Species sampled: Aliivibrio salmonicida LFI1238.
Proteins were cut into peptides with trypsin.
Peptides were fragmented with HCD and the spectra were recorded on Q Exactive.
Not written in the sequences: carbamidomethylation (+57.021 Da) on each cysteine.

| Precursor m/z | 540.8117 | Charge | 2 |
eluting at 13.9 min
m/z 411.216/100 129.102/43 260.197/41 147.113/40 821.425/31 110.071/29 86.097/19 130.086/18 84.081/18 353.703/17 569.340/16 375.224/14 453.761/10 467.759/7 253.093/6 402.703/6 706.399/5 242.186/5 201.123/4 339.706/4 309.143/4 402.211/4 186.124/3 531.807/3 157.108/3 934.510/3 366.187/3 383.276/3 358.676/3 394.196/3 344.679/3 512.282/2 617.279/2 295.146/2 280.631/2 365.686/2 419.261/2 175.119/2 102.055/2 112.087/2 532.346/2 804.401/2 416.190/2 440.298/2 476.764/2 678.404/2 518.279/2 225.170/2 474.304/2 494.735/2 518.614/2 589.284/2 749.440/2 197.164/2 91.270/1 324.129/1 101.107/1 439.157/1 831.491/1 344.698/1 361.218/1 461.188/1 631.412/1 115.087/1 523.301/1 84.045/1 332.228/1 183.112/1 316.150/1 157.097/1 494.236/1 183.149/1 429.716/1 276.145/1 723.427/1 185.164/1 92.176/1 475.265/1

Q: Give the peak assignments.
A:
- y(1), 147.113
- y(2), 260.197
- y(3), 375.224
- y(4), 512.282
- b(3), 383.276
- b(4), 440.298
- b(5), 569.340
- b(6), 706.399
- b(6)^2, 353.703
- b(7), 821.425
- b(7)^2, 411.216
- b(8), 934.510
- b(8)^2, 467.759
- y(1)-18, 129.102
- y(1)-17, 130.086
- y(2)-18, 242.186
- b(6)-18^2, 344.698
- b(7)-17, 804.401
- b(7)-18^2, 402.211
- b(7)-17^2, 402.703
- a(6), 678.404
- precursor-18^2, 531.807
- int(HD), 253.093
- int(GEH), 324.129
- int(GEHD), 439.157
- imm. E-18, 84.045
- imm. K-17, 84.081
- imm. L/I, 86.097
- imm. K, 101.107
- imm. E, 102.055
- imm. H, 110.071
- imm. R-17, 112.087

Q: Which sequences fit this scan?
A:
1. RLLGEHDIK, probability 99%
Probable co-eluting peptide: GVHEGHVAAEVISGKK (3+), giving b(2) 157.097, y(3) 332.228, y(4) 419.261, y(5) 532.346, b(6) 617.279, y(6) 631.412, y(8) 831.491